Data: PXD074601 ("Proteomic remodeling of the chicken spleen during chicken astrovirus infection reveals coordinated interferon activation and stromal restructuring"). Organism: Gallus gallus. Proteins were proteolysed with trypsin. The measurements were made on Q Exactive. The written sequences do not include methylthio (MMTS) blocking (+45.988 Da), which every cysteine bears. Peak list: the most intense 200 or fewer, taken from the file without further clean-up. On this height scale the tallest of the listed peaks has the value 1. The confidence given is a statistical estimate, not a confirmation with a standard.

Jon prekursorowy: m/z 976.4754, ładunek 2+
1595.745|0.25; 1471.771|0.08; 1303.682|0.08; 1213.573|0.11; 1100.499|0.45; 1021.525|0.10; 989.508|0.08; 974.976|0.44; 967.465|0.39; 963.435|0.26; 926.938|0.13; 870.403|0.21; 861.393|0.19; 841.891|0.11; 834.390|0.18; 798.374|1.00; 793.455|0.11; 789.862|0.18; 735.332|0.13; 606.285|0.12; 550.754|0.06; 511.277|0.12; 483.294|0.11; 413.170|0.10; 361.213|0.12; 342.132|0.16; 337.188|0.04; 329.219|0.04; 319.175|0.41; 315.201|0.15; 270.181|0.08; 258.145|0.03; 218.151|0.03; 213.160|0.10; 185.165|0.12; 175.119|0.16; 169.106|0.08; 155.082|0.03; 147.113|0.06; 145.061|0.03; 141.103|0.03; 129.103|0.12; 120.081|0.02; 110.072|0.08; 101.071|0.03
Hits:
* VLGSPGNNLHEVETADGSR | 99%
Mods: none
Chemical formula: C80H130N26O31
Precursor error: -1.7 ppm
Share of listed intensity explained: 71%
Backbone bonds with an ion: 12 of 18
From protein: Probable RNA-binding protein EIF1AD (eif1ad, Q6K1L7)
Location: 30-48
Precursor neutral mass: 1950.936 Da
Fragment annotation: 175.119 y1 | 319.175 y3 | 606.285 y6 | 735.332 y7 | 834.390 y8 | 963.435 y9 | 1100.499 y10 | 550.754 y10++ | 1213.573 y11 | 1595.745 y15 | 798.374 y15++ | 841.891 y16++ | 870.403 y17++ | 926.938 y18++ | 213.160 b2 | 270.181 b3 | 989.508 b10 | 789.862 y15-NH3++ | 861.393 y17-H2O++ | 185.165 a2 | 967.465 precursor-H2O++ | 145.061 int. GS | 155.082 int. PG | 258.145 int. LGS | 110.072 imm(H)